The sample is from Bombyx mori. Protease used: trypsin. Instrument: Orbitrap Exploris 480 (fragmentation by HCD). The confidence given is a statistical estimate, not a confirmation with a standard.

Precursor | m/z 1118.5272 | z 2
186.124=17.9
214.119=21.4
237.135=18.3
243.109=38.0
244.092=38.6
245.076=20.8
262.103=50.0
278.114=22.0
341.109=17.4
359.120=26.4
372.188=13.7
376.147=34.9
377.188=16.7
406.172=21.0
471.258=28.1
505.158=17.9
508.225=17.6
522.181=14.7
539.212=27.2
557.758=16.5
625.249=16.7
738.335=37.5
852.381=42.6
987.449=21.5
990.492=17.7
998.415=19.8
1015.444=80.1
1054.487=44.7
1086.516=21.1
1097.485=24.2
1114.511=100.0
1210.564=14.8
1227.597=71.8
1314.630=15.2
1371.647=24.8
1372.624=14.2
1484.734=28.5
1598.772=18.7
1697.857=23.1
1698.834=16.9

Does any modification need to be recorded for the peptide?
Yes - carbamidomethylation on C3.

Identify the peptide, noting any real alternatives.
{"HVC[+57.0215]NNLNYVISGINVYNQD": "confident, 99%"}

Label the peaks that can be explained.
{"y2": 262.103, "y3": 376.147, "y4": 539.212, "b2": 237.135, "b5": 625.249, "b6": 738.335, "b7": 852.381, "b8": 1015.444, "b9": 1114.511, "b9²⁺": 557.758, "b10": 1227.597, "b11": 1314.630, "b12": 1371.647, "b13": 1484.734, "b14": 1598.772, "b15": 1697.857, "y2-H2O": 244.092, "y2-NH3": 245.076, "y3-NH3": 359.120, "y4-NH3": 522.181, "b8-NH3": 998.415, "b9-NH3": 1097.485, "b10-NH3": 1210.564, "a8": 987.449, "a9": 1086.516, "internal NV-CO": 186.124, "internal NV": 214.119, "internal NQ": 243.109, "internal NY": 278.114, "internal SGIN": 372.188, "internal YNQ": 406.172}